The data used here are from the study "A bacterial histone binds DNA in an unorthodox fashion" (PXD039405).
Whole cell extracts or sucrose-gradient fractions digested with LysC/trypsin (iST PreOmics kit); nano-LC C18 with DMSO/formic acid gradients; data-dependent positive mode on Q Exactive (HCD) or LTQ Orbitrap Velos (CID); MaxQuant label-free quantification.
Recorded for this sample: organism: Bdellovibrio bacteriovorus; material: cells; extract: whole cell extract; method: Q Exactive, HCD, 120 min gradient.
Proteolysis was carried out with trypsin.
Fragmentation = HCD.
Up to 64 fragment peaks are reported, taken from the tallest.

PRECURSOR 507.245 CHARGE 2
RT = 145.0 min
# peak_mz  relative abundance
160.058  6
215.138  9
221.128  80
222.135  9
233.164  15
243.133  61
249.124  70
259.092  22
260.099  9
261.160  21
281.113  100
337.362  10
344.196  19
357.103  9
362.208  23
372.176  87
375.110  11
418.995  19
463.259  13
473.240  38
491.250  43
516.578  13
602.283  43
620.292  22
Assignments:
  281.11 y2
  249.12 b2
  362.21 b3
  491.25 b4
  620.29 b5
  344.20 b3-H2O
  473.24 b4-H2O
  602.28 b5-H2O
  221.13 a2
  215.14 internal LE-CO
  233.16 internal FL-CO
  243.13 internal LE
  259.09 internal EE
  261.16 internal FL
  372.18 internal LEE
Hits:
  TFLEELFD (0.99)
Share of listed intensity explained: 87%
Bond coverage: 5 of 7
Organism: Bdellovibrio bacteriovorus
Measured neutral mass: 1012.475 Da